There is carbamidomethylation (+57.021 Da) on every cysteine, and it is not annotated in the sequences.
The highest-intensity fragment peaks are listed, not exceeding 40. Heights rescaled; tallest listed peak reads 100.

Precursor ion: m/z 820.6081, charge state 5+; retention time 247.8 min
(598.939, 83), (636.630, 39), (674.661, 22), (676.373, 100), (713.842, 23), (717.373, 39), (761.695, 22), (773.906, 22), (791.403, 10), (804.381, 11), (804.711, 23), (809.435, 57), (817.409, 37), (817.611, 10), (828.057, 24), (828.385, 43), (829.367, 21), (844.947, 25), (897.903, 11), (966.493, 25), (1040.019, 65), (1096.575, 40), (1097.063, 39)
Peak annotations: 676.373 y6, 598.939 b15^3, 1040.019 y20^2, 809.435 y16^2, 828.385 b21^3+i, 1096.575 y21^2, 636.630 b16^3, 717.373 y14^2, 844.947 y17^2, 966.493 y19^2, 828.057 b21^3, 804.711 b20^3+i, 773.906 y15^2, 761.695 b19^3, 829.367 b14^2, 804.381 b20^3, 897.903 b15^2, 791.403 y7
Suggested sequence: LDHEQSEDRFAELSHILFDQAALAAGDSLKDPAAYVR 0.90
Mods: none | Molecular formula: C180H276N50O60 | Precursor mass error: -1.0 ppm | Share of listed intensity explained: 83% | Cleavages seen: 12 of 36 | Organism: Pseudomonas putida | Neutral mass: 4098.004 Da | Residues the ladder does not order: L1-S14, A24-K30, P32-R37

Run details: The material is from Pseudomonas putida KT2440. Sample conditions: strain: PaW85 (KT2440 isogenic); material: whole cells; genotype: truA deletion; medium: M9 glucose + casamino acids; time: mid-log phase. Enzyme: trypsin. Instrument for these spectra: LTQ Orbitrap XL.